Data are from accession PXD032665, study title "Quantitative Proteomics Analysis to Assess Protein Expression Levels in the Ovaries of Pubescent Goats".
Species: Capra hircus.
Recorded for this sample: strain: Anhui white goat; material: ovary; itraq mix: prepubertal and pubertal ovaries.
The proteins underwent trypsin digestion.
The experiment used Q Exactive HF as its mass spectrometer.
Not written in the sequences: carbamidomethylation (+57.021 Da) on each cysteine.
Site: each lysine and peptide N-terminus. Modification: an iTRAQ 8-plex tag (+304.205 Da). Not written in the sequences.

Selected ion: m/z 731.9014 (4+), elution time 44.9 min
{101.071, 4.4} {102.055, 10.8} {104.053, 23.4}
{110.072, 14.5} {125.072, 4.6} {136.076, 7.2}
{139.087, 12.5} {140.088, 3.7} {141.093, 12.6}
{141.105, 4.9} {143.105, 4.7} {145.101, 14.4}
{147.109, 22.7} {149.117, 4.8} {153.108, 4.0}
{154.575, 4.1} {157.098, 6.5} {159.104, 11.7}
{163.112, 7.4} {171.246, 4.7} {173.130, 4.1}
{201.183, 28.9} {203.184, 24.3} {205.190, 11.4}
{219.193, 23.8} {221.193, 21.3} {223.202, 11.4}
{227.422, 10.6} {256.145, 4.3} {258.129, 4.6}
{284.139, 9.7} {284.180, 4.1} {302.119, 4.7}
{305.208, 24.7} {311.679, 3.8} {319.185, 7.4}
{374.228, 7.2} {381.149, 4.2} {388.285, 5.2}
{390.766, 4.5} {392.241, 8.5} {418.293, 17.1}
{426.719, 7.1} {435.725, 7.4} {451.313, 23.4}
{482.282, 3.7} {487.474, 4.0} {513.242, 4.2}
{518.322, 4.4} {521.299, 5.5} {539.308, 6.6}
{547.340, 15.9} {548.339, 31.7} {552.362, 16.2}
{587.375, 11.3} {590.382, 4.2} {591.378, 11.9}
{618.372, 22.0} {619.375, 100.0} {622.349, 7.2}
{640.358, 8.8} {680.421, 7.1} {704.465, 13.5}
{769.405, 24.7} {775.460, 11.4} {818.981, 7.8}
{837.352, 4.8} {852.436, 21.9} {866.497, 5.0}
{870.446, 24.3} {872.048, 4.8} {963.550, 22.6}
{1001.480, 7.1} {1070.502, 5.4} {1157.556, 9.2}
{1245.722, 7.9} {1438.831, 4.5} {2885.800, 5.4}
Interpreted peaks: 451.313 is y1, 552.362 is y2, 680.421 is y3, 866.497 is y4, 963.550 is y5, 482.282 is y5^2, 775.460 is y8^2, 818.981 is y9^2, 392.241 is b1, 539.308 is b2, 640.358 is b3, 769.405 is b4, 870.446 is b5, 1001.480 is b6, 521.299 is b2-H2O, 622.349 is b3-H2O, 852.436 is b5-H2O, 1070.502 is b7-H2O, 513.242 is PWQT internal, 587.375 is PGK internal, 101.071 is Imm-Q, 102.055 is Imm-E, 104.053 is Imm-M, 305.208 is tag ion
Candidates, best first: {"SFTETMSSLSPGKPWQTK": "99%"}
Chemical formula: C110[13C]21H210N31[15N]3O38S | Theoretical neutral mass: 2923.5882 Da | Precursor error: -4.0 ppm | Explained intensity: 32% | Neutral mass: 2923.576 Da